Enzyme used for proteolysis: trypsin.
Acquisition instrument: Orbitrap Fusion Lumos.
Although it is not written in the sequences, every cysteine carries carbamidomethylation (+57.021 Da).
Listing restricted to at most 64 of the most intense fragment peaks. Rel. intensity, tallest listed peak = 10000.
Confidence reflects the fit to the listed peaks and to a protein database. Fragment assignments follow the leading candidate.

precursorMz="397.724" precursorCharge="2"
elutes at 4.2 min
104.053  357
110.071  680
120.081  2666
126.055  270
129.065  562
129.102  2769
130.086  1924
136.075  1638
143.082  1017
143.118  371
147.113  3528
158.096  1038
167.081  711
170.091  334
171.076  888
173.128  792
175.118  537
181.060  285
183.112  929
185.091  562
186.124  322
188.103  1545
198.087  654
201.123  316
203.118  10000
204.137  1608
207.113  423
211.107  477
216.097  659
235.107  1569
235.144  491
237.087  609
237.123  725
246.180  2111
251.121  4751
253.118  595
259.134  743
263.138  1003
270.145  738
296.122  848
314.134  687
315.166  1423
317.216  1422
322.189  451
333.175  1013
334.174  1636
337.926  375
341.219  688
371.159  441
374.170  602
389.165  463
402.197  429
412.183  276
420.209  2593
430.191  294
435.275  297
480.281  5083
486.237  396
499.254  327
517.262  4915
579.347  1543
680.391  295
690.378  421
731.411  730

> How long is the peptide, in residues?
7 amino acid residues.

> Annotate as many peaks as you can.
{"147.113": "y1", "246.180": "y2", "317.216": "y3", "480.281": "y4", "579.347": "y5", "680.391": "y6", "216.097": "b2", "315.166": "b3", "129.102": "y1-H2O", "130.086": "y1-NH3", "198.087": "b2-H2O", "188.103": "a2", "334.174": "int(VYA)", "136.075": "imm(Y)"}

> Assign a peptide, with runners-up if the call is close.
NTVYAVK - 99%

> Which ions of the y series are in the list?
y1, y2, y3, y4, y5 and y6.

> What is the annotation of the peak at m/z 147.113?
The peak at m/z 147.113 belongs to y1, i.e. the last residue (K), charge 1+.

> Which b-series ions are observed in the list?
b2 and b3.